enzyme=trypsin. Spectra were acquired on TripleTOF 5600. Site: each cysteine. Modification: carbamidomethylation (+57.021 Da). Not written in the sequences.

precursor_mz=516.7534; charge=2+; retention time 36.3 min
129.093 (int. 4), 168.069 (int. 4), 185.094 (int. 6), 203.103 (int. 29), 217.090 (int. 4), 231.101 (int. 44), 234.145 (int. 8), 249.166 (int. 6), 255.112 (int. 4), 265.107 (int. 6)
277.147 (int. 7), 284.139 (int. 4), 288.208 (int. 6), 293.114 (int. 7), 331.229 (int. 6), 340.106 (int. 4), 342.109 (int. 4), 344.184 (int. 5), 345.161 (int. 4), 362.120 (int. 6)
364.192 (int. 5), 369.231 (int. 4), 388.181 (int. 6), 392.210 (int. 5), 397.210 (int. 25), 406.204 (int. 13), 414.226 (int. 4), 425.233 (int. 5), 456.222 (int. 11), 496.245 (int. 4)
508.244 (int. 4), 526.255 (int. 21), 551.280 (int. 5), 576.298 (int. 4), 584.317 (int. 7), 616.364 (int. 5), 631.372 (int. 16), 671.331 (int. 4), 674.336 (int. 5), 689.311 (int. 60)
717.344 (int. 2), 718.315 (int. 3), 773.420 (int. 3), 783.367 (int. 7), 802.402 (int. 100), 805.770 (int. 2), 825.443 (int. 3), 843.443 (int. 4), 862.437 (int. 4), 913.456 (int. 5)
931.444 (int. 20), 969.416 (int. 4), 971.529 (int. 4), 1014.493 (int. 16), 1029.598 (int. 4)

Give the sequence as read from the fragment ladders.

The precursor sits at m/z 516.7534 with charge 2+, so the neutral mass is 1031.492 Da.

Reading the y ions from the C-terminus, with water plus a proton (19.018) as the start:
y2 234.145: +215.127 = a gap (could be K + S, in either order)
y3 397.210: +163.065 = Y
y4 526.255: +129.045 = E
y5 689.311: +163.056 = Y
y6 802.402: +113.091 = L/I
y7 931.444: +129.042 = E
Difference between MH+ and the last y ion: 101.06 = T

b ladder, read from the N-terminal end, beginning with a proton (1.007):
b2 231.101: +230.094 = a gap (could be E + T, or M + V, in either order)
b3 344.184: +113.083 = L/I

Result: TELYEY[215.127], incomplete where a mass is shown. Read L as L or I.

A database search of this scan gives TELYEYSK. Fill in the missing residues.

- SK: calculated 215.127, observed 215.127
Whole peptide: calculated 1031.481 Da, measured 1031.492.

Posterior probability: 99%
Annotation:
a2 203.103
b2 231.101
y2 234.145
y4-NH3 2+ 255.112
internal-YE 293.114
b3 344.184
y5 2+ 345.161
y3 397.210
precursor-NH3 2+ 508.244
y4 526.255
y5 689.311
y6 802.402
y7 931.444